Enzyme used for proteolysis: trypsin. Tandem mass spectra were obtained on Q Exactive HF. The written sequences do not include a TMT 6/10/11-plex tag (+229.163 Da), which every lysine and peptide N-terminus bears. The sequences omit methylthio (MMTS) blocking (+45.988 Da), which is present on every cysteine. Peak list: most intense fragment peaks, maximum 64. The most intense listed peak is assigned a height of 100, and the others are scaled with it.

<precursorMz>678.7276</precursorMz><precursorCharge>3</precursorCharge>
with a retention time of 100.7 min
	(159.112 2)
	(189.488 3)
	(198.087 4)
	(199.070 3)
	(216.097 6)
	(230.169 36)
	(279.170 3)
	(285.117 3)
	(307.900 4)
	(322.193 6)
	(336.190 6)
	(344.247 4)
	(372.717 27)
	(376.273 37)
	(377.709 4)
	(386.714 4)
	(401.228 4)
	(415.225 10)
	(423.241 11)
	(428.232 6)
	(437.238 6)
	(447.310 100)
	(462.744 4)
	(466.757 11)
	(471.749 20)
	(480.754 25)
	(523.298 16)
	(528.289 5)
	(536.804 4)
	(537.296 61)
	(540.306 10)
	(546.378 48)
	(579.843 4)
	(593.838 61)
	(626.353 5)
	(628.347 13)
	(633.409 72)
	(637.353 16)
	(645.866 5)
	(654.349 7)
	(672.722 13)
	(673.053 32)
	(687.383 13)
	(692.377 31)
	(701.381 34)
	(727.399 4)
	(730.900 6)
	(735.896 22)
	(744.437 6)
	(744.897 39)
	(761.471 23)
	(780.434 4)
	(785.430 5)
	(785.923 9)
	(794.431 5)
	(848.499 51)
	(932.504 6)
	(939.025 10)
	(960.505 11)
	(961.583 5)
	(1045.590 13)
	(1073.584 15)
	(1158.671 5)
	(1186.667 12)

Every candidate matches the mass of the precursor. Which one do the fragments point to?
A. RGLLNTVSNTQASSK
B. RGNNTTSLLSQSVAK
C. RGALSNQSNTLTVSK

RGNNTTSLLSQSVAK, listed as B.

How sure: 99%
Peak annotations:
internal-NT-H2O	198.087
internal-NT	216.097
cleaved tag	230.169
b3++	279.170
b4++	336.190
y1	376.273
b5-H2O++	377.709
b5++	386.714
b6-H2O++	428.232
b6++	437.238
y2	447.310
b7-H2O++	471.749
b7++	480.754
b8-H2O++	528.289
b8++	537.296
b3-NH3	540.306
y3	546.378
b9++	593.838
b10-H2O++	628.347
y4	633.409
b10++	637.353
b4-NH3	654.349
precursor-H2O+++	672.722
precursor-NH3+++	673.053
b11-H2O++	692.377
b11++	701.381
y12-NH3++	730.900
b12-H2O++	735.896
y5-NH3	744.437
b12++	744.897
y5	761.471
b13-H2O++	785.430
b13-NH3++	785.923
b13++	794.431
y6	848.499
a7	932.504
b7	960.505
y7	961.583
a8	1045.590
b8	1073.584
a9	1158.671
b9	1186.667